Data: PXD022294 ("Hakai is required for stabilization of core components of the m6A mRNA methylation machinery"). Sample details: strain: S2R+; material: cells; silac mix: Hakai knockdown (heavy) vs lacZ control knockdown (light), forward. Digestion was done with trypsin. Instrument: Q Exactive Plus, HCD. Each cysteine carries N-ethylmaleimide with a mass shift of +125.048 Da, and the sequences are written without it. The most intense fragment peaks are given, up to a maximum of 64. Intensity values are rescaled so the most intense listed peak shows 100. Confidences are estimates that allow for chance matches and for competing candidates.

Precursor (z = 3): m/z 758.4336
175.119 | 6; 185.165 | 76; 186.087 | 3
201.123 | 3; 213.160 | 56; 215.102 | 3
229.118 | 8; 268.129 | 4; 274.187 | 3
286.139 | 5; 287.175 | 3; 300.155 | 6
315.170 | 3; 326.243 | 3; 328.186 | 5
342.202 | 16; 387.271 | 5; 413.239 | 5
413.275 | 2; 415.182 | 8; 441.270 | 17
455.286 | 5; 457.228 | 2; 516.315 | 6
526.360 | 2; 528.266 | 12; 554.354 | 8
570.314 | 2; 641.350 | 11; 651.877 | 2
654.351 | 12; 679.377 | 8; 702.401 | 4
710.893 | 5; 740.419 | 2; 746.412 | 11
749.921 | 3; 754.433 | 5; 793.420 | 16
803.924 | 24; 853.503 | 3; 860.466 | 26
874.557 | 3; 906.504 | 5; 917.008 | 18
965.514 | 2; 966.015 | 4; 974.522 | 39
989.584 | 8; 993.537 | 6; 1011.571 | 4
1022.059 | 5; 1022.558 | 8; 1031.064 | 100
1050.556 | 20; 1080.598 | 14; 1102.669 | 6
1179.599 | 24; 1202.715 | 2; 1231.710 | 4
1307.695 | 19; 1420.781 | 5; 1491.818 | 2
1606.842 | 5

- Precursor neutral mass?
  2272.279 Da, i.e. (m/z − 1.00728) × 3.

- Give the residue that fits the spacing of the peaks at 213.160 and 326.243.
  Spacing 113.083 -> leucine or isoleucine (L/I), residue mass 113.084.

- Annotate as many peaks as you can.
  - 175.119: y1+
- 274.187: y2+
- 387.271: y3+
- 516.315: y4+
- 679.377: y5+
- 793.420: y6+
- 906.504: y7+
- 993.537: y8+
- 1050.556: y9+
- 1179.599: y10+
- 1307.695: y11+
- 654.351: y11++
- 1420.781: y12+
- 710.893: y12++
- 1491.818: y13+
- 746.412: y13++
- 1606.842: y14+
- 803.924: y14++
- 860.466: y15++
- 917.008: y16++
- 974.522: y17++
- 1031.064: y18++
- 1080.598: y19++
- 213.160: b2+
- 326.243: b3+
- 441.270: b4+
- 554.354: b5+
- 853.503: b8+
- 965.514: y17-H2O++
- 966.015: y17-NH3++
- 1022.059: y18-H2O++
- 1022.558: y18-NH3++
- 185.165: a2+
- 413.275: a4+
- 526.360: a5+
- 201.123: int SI
- 229.118: int ID
- 300.155: int IDA
- 328.186: int VID
- 342.202: int IDL
- 413.239: int LIDA
- 455.286: int IDLI
- 457.228: int DLID

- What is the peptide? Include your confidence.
  1) IVIDLIDAIKEGSINYELVR	99%

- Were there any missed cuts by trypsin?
  After K10; 1 in total.

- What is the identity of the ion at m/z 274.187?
  m/z 274.187, ion y2+, the last 2 residues (VR), charge 1+.

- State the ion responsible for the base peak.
  m/z 1031.064 represents y18++, namely the last 18 residues (IDLIDAIKEGSINYELVR), charge 2+.